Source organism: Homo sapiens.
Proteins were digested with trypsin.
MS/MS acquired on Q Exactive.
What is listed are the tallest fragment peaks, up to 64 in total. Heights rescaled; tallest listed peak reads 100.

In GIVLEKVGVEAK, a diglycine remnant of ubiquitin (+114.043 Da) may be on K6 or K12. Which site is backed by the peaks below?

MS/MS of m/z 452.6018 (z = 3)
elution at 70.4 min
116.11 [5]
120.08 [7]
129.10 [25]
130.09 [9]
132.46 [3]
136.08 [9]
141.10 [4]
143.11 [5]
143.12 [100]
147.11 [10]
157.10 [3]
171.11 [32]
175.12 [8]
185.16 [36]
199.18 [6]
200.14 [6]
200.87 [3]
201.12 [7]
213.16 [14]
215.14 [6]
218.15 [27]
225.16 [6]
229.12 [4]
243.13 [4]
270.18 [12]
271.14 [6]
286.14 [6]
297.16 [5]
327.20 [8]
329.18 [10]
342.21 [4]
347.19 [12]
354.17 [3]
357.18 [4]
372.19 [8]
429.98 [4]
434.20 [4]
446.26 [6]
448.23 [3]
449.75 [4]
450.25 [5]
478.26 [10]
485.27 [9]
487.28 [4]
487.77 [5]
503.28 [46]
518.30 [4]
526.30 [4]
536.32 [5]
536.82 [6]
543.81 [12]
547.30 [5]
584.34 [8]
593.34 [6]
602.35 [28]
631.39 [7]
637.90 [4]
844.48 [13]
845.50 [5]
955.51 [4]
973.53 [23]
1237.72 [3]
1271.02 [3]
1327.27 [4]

The signal assigned to y2 at 218.15, y5 at 503.28 and y6 at 602.35 is compatible with K6 and not with K12. The modification lies on K6, hence GIVLEK(+114.04)VGVEAK.

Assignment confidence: 0.99
Peak labels:
129.10,y1-H2O
130.09,y1-NH3
143.12,a2
147.11,y1
157.10,int VG
171.11,b2
185.16,int IV-CO
200.14,y2-H2O
201.12,y2-NH3
213.16,int IV
215.14,int LE-CO
218.15,y2
229.12,int VE
243.13,int LE
270.18,b3
286.14,int GVE
329.18,y3-H2O
342.21,int K(+114.04)V
347.19,y3
357.18,int GVEA
372.19,int EK(+114.04)
446.26,y4
478.26,y8-H2O²⁺
485.27,y5-H2O
503.28,y5
543.81,y9²⁺
584.34,y6-H2O
593.34,y10²⁺
602.35,y6
844.48,y7
973.53,y8